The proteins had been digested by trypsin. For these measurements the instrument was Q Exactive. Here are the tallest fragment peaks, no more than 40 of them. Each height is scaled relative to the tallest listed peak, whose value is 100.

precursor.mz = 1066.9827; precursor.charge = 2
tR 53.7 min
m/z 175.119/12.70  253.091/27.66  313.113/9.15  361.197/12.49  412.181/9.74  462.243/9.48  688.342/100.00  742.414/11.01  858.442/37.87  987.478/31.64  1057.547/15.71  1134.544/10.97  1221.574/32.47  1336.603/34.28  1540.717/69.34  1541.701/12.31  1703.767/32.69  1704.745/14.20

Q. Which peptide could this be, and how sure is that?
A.
1) GGESVYGFDSFEGLPETWR, probability 99%

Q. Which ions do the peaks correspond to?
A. {"y1": 175.119, "b4-H2O": 313.113, "y2": 361.197, "b5-H2O": 412.181, "y3": 462.243, "y5": 688.342, "y7": 858.442, "y8": 987.478, "y9": 1134.544, "y10": 1221.574, "y11": 1336.603, "y13": 1540.717, "y14": 1703.767}

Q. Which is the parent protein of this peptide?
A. Uncharacterized protein (RAM_05330, A0A9R0NRX6), residues 150 to 168.

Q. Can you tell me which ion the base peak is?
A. The peak at m/z 688.342 comes from y5, that is, the last 5 residues (PETWR), charge 1+.

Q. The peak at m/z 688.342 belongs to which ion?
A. Peak m/z 688.342 -> y5: the last 5 residues (PETWR), charge 1+.

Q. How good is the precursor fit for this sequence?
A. The expected m/z is 1066.9816, making the error +1.0 ppm.